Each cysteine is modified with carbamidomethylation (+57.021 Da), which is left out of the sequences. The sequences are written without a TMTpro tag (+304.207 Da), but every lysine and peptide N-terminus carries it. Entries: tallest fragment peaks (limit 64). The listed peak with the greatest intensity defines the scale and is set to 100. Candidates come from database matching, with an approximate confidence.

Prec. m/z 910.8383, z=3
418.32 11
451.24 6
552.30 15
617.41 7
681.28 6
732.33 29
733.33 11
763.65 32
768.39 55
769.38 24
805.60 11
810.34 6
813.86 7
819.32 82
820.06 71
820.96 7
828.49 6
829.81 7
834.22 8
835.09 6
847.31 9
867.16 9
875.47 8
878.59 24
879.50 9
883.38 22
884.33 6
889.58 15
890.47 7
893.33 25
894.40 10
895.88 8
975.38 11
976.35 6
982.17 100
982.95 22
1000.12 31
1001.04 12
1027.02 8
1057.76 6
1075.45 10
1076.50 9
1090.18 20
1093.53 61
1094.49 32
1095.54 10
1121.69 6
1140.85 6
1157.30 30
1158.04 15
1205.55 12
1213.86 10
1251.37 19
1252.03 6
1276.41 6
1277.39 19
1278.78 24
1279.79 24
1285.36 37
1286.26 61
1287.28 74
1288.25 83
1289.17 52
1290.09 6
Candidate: IAQDNETEKPIDSETK (0.99)
Modifications: only the fixed ones | Elemental formula: C99[13C]21H199N23[15N]6O41 | Error: +0.9 ppm | Matched intensity: 48% | Cleavages seen: 12 of 15 | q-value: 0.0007 | Protein: Excitatory amino acid transporter 1 (SLC1A3, P43003) | Protein positions: 526-541 | Neutral mass: 2729.493 Da | Termini: one end was not made by the enzyme | Order not fixed by the main ion series: N5-E6, T7-E8, P10-I11
Peak identities:
982.17  b12++
819.32  b9++
1093.53  y7+
768.39  y4+
1094.49  y7+ M+1
763.65  y8++
1000.12  y12++
1157.30  y15++
732.33  b4+
769.38  y4+ M+1
878.59  y10++
883.38  y5+
1090.18  b14++
552.30  y2+
1205.55  b8+
975.38  b6+
733.33  b4+ M+1
418.32  b1+
1075.45  y7-H2O+
617.41  b3+
1140.85  b15++
451.24  y1+
1121.69  y14++
976.35  b6+ M+1
681.28  y3+
1057.76  y13++
884.33  y5+ M+1
810.34  b9-H2O++

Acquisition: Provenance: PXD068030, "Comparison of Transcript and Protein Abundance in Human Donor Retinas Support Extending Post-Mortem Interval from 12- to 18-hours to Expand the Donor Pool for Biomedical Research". organism=Homo sapiens. The sample: material: retina (macular punch inferior to fovea); mixed in multiplex: post-mortem interval 12 h and 18 h, 7 donors; fraction: high pH fraction 23% acetonitrile. Digestion enzyme: trypsin. Run on Orbitrap Eclipse, fragmented with CID. The fragment scans are low resolution (about ±0.5 m/z).